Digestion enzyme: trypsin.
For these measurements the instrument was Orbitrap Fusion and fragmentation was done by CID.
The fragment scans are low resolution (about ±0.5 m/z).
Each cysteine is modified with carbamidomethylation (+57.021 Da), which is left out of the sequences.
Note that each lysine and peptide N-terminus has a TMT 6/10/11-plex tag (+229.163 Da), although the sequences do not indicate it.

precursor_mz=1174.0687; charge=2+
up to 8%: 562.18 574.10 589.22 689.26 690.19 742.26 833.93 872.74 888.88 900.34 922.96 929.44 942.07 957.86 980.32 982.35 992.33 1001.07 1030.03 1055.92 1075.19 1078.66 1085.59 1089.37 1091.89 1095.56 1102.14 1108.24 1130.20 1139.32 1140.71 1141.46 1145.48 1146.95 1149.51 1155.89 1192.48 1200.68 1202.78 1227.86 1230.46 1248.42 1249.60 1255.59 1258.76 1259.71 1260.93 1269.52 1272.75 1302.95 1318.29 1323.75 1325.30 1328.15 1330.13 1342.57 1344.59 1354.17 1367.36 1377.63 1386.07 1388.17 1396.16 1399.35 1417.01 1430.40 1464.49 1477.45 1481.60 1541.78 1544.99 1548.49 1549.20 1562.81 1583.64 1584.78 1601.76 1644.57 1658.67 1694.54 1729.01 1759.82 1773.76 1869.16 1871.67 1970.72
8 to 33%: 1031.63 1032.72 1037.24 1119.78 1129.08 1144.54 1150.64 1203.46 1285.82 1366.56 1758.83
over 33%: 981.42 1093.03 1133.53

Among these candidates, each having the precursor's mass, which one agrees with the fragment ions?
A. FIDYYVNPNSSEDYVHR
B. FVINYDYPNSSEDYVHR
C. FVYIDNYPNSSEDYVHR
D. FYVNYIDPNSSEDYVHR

B. b and y ion matches: 10 for A, 15 for B, 11 for C and 10 for D.

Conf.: near certain, 99%
Annotated peaks: [(689.26, "y5+"), (981.42, "b6+"), (982.35, "b6+ 13C"), (992.33, "y8+"), (1089.37, "y9-NH3+"), (1144.54, "b7+"), (1145.48, "b7+ 13C"), (1203.46, "y10+"), (1366.56, "y11+"), (1464.49, "y12-NH3+"), (1481.60, "y12+"), (1644.57, "y13+"), (1658.67, "b12+"), (1758.83, "y14+"), (1759.82, "y14+ 13C"), (1773.76, "b13+"), (1871.67, "y15+")]